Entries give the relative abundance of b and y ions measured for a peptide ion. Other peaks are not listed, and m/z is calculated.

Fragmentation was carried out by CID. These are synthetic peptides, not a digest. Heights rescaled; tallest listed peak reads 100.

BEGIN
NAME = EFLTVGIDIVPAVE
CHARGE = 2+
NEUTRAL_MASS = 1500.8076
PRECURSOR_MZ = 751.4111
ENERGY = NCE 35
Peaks
* (247.13,5) [y2]
* (277.12,1) [b2]
* (318.17,1) [y3]
* (390.20,2) [b3]
* (415.22,83) [y4]
* (491.25,3) [b4]
* (514.29,14) [y5]
* (590.32,5) [b5]
* (627.37,2) [y6]
* (647.34,3) [b6]
* (742.40,100) [y7]
* (760.42,14) [b7]
* (855.48,2) [y8]
* (875.45,2) [b8]
* (912.50,15) [y9]
* (988.53,13) [b9]
* (1011.57,8) [y10]
* (1087.60,61) [b10]
* (1112.62,5) [y11]
* (1184.66,2) [b11]
* (1255.69,10) [b12]
* (1354.76,6) [b13]
* (1372.77,1) [y13]
END

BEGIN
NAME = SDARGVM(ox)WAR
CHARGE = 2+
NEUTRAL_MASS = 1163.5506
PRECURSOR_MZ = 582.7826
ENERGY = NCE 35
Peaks
* (175.12,1) [y1]
* (203.07,1) [b2]
* (244.12,1) [b5^2]
* (246.16,1) [y2]
* (274.10,1) [b3]
* (367.17,1) [b7^2]
* (368.18,1) [y6^2]
* (430.20,1) [b4]
* (432.24,1) [y3]
* (446.23,1) [y7^2]
* (460.21,1) [b8^2]
* (481.75,100) [y8^2]
* (487.23,1) [b5]
* (495.73,1) [b9^2]
* (539.27,1) [y9^2]
* (586.29,1) [b6]
* (678.34,1) [y5]
* (733.33,1) [b7]
* (735.36,1) [y6]
* (891.46,1) [y7]
* (919.41,1) [b8]
* (962.50,1) [y8]
* (990.45,1) [b9]
* (1077.53,1) [y9]
END

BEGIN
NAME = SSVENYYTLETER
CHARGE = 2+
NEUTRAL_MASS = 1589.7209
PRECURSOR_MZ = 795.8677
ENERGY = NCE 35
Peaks
* (304.16,3) [y2]
* (374.70,1) [y6^2]
* (403.18,8) [b4]
* (405.21,22) [y3]
* (456.23,2) [y7^2]
* (517.23,11) [b5]
* (534.25,61) [y4]
* (594.78,2) [y9^2]
* (647.34,28) [y5]
* (659.30,11) [y10^2]
* (680.29,35) [b6]
* (708.84,28) [y11^2]
* (748.38,82) [y6]
* (752.35,13) [y12^2]
* (843.35,19) [b7]
* (911.45,100) [y7]
* (944.40,4) [b8]
* (1057.48,13) [b9]
* (1074.51,35) [y8]
* (1186.53,16) [b10]
* (1188.55,40) [y9]
* (1287.57,4) [b11]
* (1317.60,20) [y10]
* (1416.62,10) [b12]
* (1416.66,10) [y11]
END

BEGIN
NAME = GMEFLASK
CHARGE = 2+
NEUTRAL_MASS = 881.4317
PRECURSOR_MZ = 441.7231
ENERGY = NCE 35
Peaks
* (147.11,2) [y1]
* (189.07,28) [b2]
* (209.64,1) [y4^2]
* (234.14,10) [y2]
* (283.17,1) [y5^2]
* (305.18,12) [y3]
* (318.11,12) [b3]
* (347.69,5) [y6^2]
* (413.21,7) [y7^2]
* (418.27,10) [y4]
* (465.18,3) [b4]
* (565.33,35) [y5]
* (578.26,9) [b5]
* (649.30,12) [b6]
* (694.38,100) [y6]
* (736.33,4) [b7]
* (825.42,1) [y7]
END

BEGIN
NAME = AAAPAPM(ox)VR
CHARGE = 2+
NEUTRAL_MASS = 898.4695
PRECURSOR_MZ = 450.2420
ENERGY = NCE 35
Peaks
* (143.08,2) [b2]
* (175.12,1) [y1]
* (214.12,8) [b3]
* (259.64,1) [y4^2]
* (274.19,1) [y2]
* (295.16,1) [y5^2]
* (311.17,1) [b4]
* (343.69,100) [y6^2]
* (379.20,49) [y7^2]
* (382.21,3) [b5]
* (414.72,1) [y8^2]
* (421.22,1) [y3]
* (479.26,1) [b6]
* (518.28,8) [y4]
* (589.31,2) [y5]
* (626.30,1) [b7]
* (686.37,30) [y6]
* (725.37,1) [b8]
* (757.40,2) [y7]
* (828.44,1) [y8]
END